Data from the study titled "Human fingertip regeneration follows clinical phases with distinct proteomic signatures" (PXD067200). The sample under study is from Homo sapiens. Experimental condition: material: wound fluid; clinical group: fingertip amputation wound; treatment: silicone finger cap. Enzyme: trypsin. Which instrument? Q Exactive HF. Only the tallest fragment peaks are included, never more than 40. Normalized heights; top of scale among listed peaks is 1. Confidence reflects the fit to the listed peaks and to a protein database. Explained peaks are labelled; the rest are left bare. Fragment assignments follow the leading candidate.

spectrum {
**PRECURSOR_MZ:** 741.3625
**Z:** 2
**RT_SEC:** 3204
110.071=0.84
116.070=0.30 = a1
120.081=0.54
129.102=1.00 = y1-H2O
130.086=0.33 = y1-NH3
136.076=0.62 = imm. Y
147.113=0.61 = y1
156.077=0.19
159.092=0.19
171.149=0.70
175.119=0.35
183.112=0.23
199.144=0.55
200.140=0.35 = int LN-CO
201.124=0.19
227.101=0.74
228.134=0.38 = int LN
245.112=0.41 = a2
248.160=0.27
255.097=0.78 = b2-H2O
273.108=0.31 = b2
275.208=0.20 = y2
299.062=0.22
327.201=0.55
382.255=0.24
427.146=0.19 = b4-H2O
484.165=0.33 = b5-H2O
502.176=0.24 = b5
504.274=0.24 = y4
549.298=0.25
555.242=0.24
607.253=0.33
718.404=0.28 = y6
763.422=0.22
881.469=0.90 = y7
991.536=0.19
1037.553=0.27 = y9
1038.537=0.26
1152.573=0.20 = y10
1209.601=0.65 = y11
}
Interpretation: [Acetyl]-TEGDGVYTLNDKK
How sure: 85%
Modifications: acetylation on the N-terminus | Calculated mass: 1480.7046 Da | Matched intensity: 54% | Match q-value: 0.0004 | Order not shown by the fragments: T1-E2, T8-L9, N10-D11